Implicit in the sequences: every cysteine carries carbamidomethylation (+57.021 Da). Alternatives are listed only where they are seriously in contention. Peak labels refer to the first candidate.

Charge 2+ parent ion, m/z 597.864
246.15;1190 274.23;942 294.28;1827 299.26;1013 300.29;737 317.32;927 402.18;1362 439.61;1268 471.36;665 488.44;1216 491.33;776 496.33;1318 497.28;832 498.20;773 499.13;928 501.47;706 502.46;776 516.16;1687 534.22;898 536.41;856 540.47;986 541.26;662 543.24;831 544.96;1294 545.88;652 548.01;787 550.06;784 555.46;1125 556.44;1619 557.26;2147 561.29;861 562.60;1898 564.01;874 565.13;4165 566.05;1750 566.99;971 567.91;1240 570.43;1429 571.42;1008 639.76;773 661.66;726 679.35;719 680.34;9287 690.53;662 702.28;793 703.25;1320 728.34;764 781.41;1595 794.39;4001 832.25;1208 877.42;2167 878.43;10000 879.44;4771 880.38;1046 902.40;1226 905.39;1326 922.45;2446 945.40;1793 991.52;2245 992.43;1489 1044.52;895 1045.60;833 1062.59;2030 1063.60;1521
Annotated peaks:
y_7 781.41
y_8 878.43
y_9 991.52
y_9^2 496.33
y_10 1062.59
b_3 317.32
b_5 501.47
b_9 945.40
b_10 1044.52
b_3-H2O 299.26
y_8 M+1 879.44
y_9 M+1 992.43
y_10 M+1 1063.60
Likeliest peptide: K(+4.03)ALPSSEDLVK(+4.03) (almost certain)
Modified residues: a SILAC label on K1 and a SILAC label on K11
Intensity explained: 30%
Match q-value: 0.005
From protein: Dynamin-like GTPase OPA1, mitochondrial (OPA1, O60313)
Residues: 154-164

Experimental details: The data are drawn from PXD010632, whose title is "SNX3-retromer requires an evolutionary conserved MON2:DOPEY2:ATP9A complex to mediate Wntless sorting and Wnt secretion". Sample source (organism): Homo sapiens. The sample: strain: RPE-1; material: cell lysate; extract: GFP nanotrap immunoprecipitation; silac channels: GFP (light), GFP-SNX3 (medium), GFP-SNX12 (heavy). Proteins were cut into peptides with trypsin. Data were collected with CID fragmentation on LTQ Orbitrap Velos. Low-resolution MS/MS; allow 0.5 m/z on fragment masses.